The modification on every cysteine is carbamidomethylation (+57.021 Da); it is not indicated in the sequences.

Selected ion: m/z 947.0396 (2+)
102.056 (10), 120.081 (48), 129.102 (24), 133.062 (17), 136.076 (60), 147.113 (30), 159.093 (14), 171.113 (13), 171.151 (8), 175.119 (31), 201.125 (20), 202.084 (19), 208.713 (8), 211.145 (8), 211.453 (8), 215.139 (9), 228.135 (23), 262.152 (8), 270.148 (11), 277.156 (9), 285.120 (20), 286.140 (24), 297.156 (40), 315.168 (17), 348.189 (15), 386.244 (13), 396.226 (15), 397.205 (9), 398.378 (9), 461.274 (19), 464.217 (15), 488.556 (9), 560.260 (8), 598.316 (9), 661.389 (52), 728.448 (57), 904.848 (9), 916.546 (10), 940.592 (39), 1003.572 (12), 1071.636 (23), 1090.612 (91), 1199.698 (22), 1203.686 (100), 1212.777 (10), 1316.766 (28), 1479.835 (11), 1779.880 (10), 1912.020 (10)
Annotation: 147.11: y1 +K, 348.19: y3 +SN, 461.27: y4 +L, 661.39: y6 +SL, 916.55: y9 +GVV, 1003.57: y10 +S, 1090.61: y11 +S, 1203.69: y12 +L, 1316.77: y13 +I, 1479.84: y14 +Y, 228.14: b2 +IN, 315.17: b3 +S, 129.10: y1-H2O, 297.16: b3-H2O, 396.23: b4-H2O, 397.21: b4-NH3, 201.13: internal-LS, 202.08: internal-NS, 277.16: internal-YI, 464.22: internal-NSVY, 136.08: imm Y
Putative IDs:
1. INSVYILSSGVVSLLSNK - 99%
PTMs: none
Formula: C85H145N21O27
Monoisotopic mass: 1892.0619 Da
Error: +1.5 ppm
Share of listed intensity explained: 57%
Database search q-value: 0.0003
Source protein: EGF-like domain-containing protein (27H14.90, Q585S0)
Protein positions: 334-351
Organism: Trypanosoma brucei
Neutral mass: 1892.065 Da
Order taken from the database: I1-N2, G10-V12, S13-L14, S16-N17

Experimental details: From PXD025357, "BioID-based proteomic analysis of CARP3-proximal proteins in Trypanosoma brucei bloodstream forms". This one is from Trypanosoma brucei. Conditions of this sample: material: cells; time: bloodstream form. Digestion was done with trypsin. The experiment used Q Exactive as its mass spectrometer. These are deconvoluted peaks, so an ion of higher charge, the precursor included, can appear at its 1+ m/z.